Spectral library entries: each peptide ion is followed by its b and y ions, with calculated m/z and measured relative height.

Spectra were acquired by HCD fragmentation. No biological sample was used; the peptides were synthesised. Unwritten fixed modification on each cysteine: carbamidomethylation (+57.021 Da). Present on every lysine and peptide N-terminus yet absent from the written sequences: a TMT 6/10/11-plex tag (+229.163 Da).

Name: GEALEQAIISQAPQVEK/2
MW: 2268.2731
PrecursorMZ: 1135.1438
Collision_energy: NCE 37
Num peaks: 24
287.192 6 b(1)
376.276 48 y(1)
416.234 31 b(2)
487.271 40 b(3)
505.318 34 y(2)
600.355 36 b(4)
604.387 19 y(3)
729.398 43 b(5)
732.445 4 y(4)
829.498 100 y(5)
857.457 49 b(6)
900.535 34 y(6)
928.494 69 b(7)
1028.594 6 y(7)
1041.578 43 b(8)
1115.626 22 y(8)
1154.662 20 b(9)
1228.710 13 y(9)
1241.694 6 b(10)
1341.794 6 y(10)
1369.752 5 b(11)
1412.831 4 y(11)
1440.790 6 b(12)
1540.890 1 y(12)

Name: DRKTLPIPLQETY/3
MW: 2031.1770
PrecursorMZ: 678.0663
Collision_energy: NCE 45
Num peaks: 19
182.081 100 y(1)
251.153 2 b(2)^2
283.129 37 y(2)
345.197 14 b(1)
429.782 5 b(3)^2
480.306 25 b(4)^2
501.298 5 b(2)
536.848 78 b(5)^2
585.374 96 b(6)^2
641.916 82 b(7)^2
690.442 23 b(8)^2
746.984 14 b(9)^2
811.014 5 b(10)^2
875.535 1 b(11)^2
959.604 2 b(4)
1072.688 5 b(5)
1169.741 2 b(6)
1282.825 5 b(7)
1492.962 1 b(9)

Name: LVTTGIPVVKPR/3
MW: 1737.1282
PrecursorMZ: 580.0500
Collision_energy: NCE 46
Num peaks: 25
175.119 21 y(1)
272.172 33 y(2)
315.218 2 y(3)^2
343.254 96 b(1)
364.753 3 y(4)^2
442.323 66 b(2)
462.813 42 y(6)^2
543.370 40 b(3)
598.390 2 y(9)^2
629.430 11 y(3)
644.418 36 b(4)
648.914 1 y(10)^2
698.448 1 y(11)^2
701.440 89 b(5)
728.498 18 y(4)
814.524 20 b(6)
827.566 13 y(5)
911.576 2 b(7)
924.619 100 y(6)
1010.645 2 b(8)
1037.703 3 y(7)
1094.725 9 y(8)
1195.772 8 y(9)
1296.820 9 y(10)
1395.889 4 y(11)

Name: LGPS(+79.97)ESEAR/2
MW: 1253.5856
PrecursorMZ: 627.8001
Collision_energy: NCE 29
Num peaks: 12
175.119 22 y(1)
246.156 100 y(2)
343.254 39 b(1)
375.199 5 y(3)
400.276 21 b(2)
462.231 23 y(4)
591.273 29 y(5)
664.327 4 b(4)
793.369 4 b(5)
855.324 3 y(7)
1009.444 12 b(7)
1080.481 3 b(8)

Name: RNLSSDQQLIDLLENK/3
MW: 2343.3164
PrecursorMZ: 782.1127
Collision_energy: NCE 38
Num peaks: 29
250.661 2 b(2)^2
307.203 1 b(3)^2
350.719 2 b(4)^2
376.276 32 y(1)
386.271 4 b(1)
394.235 2 b(5)^2
451.748 100 b(6)^2
490.319 47 y(2)
500.314 2 b(2)
515.778 22 b(7)^2
579.807 87 b(8)^2
613.398 1 b(3)
619.361 50 y(3)
636.349 30 b(9)^2
692.891 7 b(10)^2
700.430 1 b(4)
732.445 28 y(4)
750.404 43 b(11)^2
787.462 2 b(5)
806.946 3 b(12)^2
845.529 12 y(5)
902.489 13 b(6)
960.556 18 y(6)
1030.548 6 b(7)
1073.640 6 y(7)
1158.606 5 b(8)
1186.724 2 y(8)
1271.691 2 b(9)
1499.802 1 b(11)

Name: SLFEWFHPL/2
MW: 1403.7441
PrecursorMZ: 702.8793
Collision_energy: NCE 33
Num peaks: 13
229.155 96 y(2)
257.145 5 y(4)^2
317.202 4 b(1)
366.214 15 y(3)
430.286 6 b(2)
577.355 8 b(3)
588.806 40 b(7)^2
637.332 4 b(8)^2
699.361 2 y(5)
706.397 46 b(4)
892.477 63 b(5)
1039.545 100 b(6)
1176.604 19 b(7)

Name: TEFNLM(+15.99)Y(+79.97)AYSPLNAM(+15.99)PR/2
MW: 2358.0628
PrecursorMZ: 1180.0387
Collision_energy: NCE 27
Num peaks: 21
272.172 78 y(2)
331.218 36 b(1)
419.207 14 y(3)
460.260 85 b(2)
490.244 19 y(4)
604.287 27 y(5)
607.329 57 b(3)
721.372 56 b(4)
814.424 100 y(7)
834.456 57 b(5)
901.456 59 y(8)
981.491 27 b(6)
1064.519 23 y(9)
1135.556 32 y(10)
1224.521 22 b(7)
1295.558 26 b(8)
1378.586 19 y(11)
1458.621 36 b(9)
1525.621 12 y(12)
1638.706 26 y(13)
1899.817 19 y(15)

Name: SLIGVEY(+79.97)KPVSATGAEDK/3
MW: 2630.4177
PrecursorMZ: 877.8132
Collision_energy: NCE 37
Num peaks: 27
317.202 35 b(1)
376.276 100 y(1)
430.286 55 b(2)
491.303 17 y(2)
543.370 44 b(3)
600.392 28 b(4)
620.345 9 y(3)
691.382 5 y(4)
699.460 19 b(5)
714.899 38 b(8)^2
748.404 26 y(5)
763.425 4 b(9)^2
780.953 8 y(11)^2
812.959 17 b(10)^2
828.503 15 b(6)
849.452 25 y(6)
856.475 7 b(11)^2
891.994 4 b(12)^2
902.468 10 y(12)^2
920.489 19 y(7)
1006.547 5 b(15)^2
1007.521 36 y(8)
1045.035 18 y(15)^2
1071.532 10 b(7)
1106.589 9 y(9)
1128.582 10 b(17)^2
1203.642 39 y(10)

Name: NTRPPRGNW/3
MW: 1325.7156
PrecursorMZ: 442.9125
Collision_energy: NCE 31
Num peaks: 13
205.097 11 y(1)
301.185 79 b(3)^2
344.213 24 b(1)
349.711 5 b(4)^2
363.688 14 y(6)^2
441.738 2 y(7)^2
445.261 31 b(2)
476.288 5 b(6)^2
492.262 23 y(8)^2
504.799 15 b(7)^2
561.820 11 b(8)^2
629.315 18 y(5)
726.368 100 y(6)

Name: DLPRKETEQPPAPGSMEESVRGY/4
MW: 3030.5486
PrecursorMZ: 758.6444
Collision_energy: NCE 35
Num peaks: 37
182.081 3 y(1)
239.103 1 y(2)
345.197 17 b(1)
395.204 6 y(3)
399.917 4 b(6)^3
433.599 1 b(7)^3
458.281 4 b(2)
476.613 24 b(8)^3
494.272 3 y(4)
519.300 60 b(9)^3
551.651 100 b(10)^3
581.304 17 y(5)
584.002 32 b(11)^3
599.371 3 b(6)^2
606.272 18 y(11)^2
607.681 43 b(12)^3
649.895 2 b(7)^2
659.039 7 b(14)^3
688.049 4 b(15)^3
710.347 22 y(6)
714.417 24 b(8)^2
731.729 2 b(16)^3
778.446 52 b(9)^2
826.972 15 b(10)^2
839.389 22 y(7)
875.499 10 b(11)^2
911.017 28 b(12)^2
970.430 12 y(8)
988.054 2 b(14)^2
1031.570 2 b(15)^2
1057.462 12 y(9)
1114.483 23 y(10)
1211.536 38 y(11)
1282.573 8 y(12)
1379.626 8 y(13)
1427.826 2 b(8)
1555.884 2 b(9)

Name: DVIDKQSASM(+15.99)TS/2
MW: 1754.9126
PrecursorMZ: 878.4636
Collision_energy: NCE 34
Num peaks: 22
207.098 7 y(2)
345.197 100 b(1)
354.133 3 y(3)
441.165 2 y(4)
444.266 53 b(2)
557.350 29 b(3)
579.350 46 b(6)^2
622.866 53 b(7)^2
658.385 65 b(8)^2
672.377 99 b(4)
701.901 86 b(9)^2
775.418 16 b(10)^2
825.942 10 b(11)^2
1029.635 4 b(5)
1084.551 8 y(8)
1157.693 5 b(6)
1199.578 3 y(9)
1244.725 3 b(7)
1312.662 2 y(10)
1315.762 2 b(8)
1402.794 1 b(9)
1411.730 3 y(11)

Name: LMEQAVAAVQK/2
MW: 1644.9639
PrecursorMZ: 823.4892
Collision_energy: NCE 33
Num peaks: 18
343.254 91 b(1)
376.276 100 y(1)
474.295 30 b(2)
504.334 75 y(2)
603.337 25 b(3)
674.440 65 y(4)
731.396 44 b(4)
745.477 66 y(5)
802.433 86 b(5)
844.545 43 y(6)
901.501 79 b(6)
915.582 21 y(7)
972.539 38 b(7)
1043.576 58 b(8)
1142.644 34 b(9)
1172.684 29 y(9)
1270.703 18 b(10)
1303.724 39 y(10)

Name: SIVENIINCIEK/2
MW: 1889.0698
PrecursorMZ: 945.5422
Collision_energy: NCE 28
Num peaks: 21
317.202 43 b(1)
376.276 100 y(1)
430.286 78 b(2)
505.318 59 y(2)
529.355 79 b(3)
618.402 23 y(3)
658.397 70 b(4)
772.440 60 b(5)
778.433 41 y(4)
885.524 99 b(6)
892.476 100 y(5)
998.608 71 b(7)
1005.560 93 y(6)
1112.651 25 b(8)
1118.644 22 y(7)
1232.687 59 y(8)
1272.682 16 b(9)
1361.730 64 y(9)
1460.798 42 y(10)
1514.809 24 b(11)
1573.882 17 y(11)

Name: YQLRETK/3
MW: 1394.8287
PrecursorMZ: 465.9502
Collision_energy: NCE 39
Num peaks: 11
376.276 85 y(1)
381.737 10 y(4)^2
393.234 42 b(1)
395.742 26 b(4)^2
460.264 25 b(5)^2
477.323 78 y(2)
502.309 20 y(6)^2
510.787 6 b(6)^2
521.292 100 b(2)
606.366 68 y(3)
634.376 34 b(3)